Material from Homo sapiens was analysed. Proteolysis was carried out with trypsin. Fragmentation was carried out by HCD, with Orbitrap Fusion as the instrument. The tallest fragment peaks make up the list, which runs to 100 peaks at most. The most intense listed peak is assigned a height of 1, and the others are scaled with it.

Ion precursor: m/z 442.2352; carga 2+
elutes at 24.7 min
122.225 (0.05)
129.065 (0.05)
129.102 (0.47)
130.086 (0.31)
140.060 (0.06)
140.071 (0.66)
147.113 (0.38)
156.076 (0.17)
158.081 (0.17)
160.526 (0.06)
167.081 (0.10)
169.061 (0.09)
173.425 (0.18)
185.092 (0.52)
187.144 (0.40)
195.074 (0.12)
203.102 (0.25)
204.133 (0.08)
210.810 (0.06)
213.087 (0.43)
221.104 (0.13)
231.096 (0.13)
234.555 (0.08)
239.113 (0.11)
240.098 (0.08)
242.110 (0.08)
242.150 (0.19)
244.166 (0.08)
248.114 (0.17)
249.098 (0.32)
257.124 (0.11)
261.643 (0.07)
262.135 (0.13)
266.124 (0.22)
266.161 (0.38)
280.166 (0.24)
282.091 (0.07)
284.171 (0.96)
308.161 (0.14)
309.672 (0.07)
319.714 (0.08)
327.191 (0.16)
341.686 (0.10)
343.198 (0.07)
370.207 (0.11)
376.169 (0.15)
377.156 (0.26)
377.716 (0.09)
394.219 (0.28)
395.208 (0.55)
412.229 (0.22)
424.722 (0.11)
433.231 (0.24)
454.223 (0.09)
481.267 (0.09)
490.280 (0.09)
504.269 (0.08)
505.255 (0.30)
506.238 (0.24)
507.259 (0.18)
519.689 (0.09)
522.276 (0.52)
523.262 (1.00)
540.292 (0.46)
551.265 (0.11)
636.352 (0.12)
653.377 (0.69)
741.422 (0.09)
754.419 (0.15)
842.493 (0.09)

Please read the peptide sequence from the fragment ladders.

The precursor is at m/z 442.2352, its charge is 2+, and its neutral mass is 882.456 Da.

y series from the C-terminal end, starting value H2O + H+ (19.018):
y1 147.113: +128.095 = K
y2 284.171: +137.058 = H
y3 412.229: +128.058 = Q
y4 540.292: +128.063 = Q
y5 653.377: +113.085 = L/I
y6 754.419: +101.042 = T
Taking the last y ion from MH+ leaves 129.04 = E

Match = ETLQQHK, mass (calc.) = 882.456 Da. These steps cannot tell L from I.

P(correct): 99%
Peaks accounted for:
mz,ion
129.10,y1-18
130.09,y1-17
147.11,y1
203.10,a2
213.09,b2-18
231.10,b2
242.15,LQ internal
257.12,QQ internal
262.14,y4-17^2
266.12,QH internal
266.16,y2-18
284.17,y2
327.19,y5^2
343.20,TLQ internal
370.21,LQQ internal
377.72,y6^2
394.22,y3-18
395.21,y3-17
412.23,y3
433.23,precursor-18^2
454.22,b4-18
522.28,y4-18
523.26,y4-17
540.29,y4
636.35,y5-17
653.38,y5
754.42,y6